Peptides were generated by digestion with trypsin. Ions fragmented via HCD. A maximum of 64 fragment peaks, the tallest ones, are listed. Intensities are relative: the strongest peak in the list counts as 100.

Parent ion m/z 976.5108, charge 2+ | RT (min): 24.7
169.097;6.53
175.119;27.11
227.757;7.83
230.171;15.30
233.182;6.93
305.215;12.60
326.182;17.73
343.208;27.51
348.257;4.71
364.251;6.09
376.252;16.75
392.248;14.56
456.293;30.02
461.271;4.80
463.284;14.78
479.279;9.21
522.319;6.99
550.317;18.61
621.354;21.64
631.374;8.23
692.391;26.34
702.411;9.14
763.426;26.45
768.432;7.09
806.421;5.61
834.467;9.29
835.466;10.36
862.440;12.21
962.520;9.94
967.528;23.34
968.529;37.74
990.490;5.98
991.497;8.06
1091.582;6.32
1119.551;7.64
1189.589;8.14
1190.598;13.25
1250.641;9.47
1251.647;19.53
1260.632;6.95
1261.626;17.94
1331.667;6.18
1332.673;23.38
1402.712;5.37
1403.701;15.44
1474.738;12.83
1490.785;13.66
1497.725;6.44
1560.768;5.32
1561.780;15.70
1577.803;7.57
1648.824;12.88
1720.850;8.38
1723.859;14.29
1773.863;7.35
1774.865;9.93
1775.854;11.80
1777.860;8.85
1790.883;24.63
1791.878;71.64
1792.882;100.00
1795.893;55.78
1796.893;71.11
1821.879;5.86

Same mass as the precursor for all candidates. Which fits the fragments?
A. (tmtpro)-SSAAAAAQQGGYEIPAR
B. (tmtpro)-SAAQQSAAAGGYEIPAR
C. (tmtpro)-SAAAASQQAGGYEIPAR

A, i.e. (tmtpro)-SSAAAAAQQGGYEIPAR. Matched b and y ions stand at 18 for A, 7 for B and 9 for C.

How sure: 0.99
Fragment assignments: 175.119 = y1; 305.215 = whole tag; 326.182 = y3-NH3; 343.208 = y3; 364.251 = a1; 392.248 = b1; 456.293 = y4; 461.271 = b2-H2O; 479.279 = b2; 522.319 = a3; 550.317 = b3; 621.354 = b4; 692.391 = b5; 763.426 = b6; 834.467 = b7; 862.440 = y8; 962.520 = b8; 990.490 = y9; 1189.589 = y11; 1260.632 = y12; 1331.667 = y13; 1402.712 = y14; 1560.768 = y16